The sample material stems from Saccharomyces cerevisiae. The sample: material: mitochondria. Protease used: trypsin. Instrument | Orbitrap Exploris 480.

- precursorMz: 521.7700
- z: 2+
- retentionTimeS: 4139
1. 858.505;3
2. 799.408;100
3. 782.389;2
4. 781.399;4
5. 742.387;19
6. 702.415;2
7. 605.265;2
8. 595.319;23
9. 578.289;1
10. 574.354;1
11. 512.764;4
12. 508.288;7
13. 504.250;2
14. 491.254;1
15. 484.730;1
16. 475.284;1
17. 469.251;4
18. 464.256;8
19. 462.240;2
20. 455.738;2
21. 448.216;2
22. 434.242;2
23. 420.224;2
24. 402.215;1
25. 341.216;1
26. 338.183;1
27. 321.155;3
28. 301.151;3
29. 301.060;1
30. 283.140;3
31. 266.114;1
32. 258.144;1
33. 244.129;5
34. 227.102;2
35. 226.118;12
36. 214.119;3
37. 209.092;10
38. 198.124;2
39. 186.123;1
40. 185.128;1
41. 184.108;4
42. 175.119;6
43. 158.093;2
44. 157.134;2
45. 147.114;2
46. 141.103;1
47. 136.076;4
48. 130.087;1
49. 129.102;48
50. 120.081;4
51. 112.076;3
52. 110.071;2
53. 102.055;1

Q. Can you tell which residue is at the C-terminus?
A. Arginine, written R.

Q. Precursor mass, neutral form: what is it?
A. 1041.525 Da, which is the difference m/z − 1.00728 multiplied by 2.

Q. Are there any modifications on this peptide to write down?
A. Negative.

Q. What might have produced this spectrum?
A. DKGFSGLYR
Estimated probability: 99%

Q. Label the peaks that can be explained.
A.
  120.081 immonium F
  136.076 immonium Y
  158.093 y1-NH3
  175.119 y1
  186.123 internal-KG
  226.118 b2-H2O
  227.102 b2-NH3
  244.129 b2
  258.144 internal-SGL
  283.140 b3-H2O
  301.151 b3
  321.155 y2-NH3
  338.183 y2
  420.224 a4
  434.242 y3-NH3
  448.216 b4
  455.738 y8-NH3(2+)
  464.256 y8(2+)
  508.288 y4
  512.764 precursor-H2O(2+)
  578.289 y5-NH3
  595.319 y5
  742.387 y6
  781.399 y7-H2O
  782.389 y7-NH3
  799.408 y7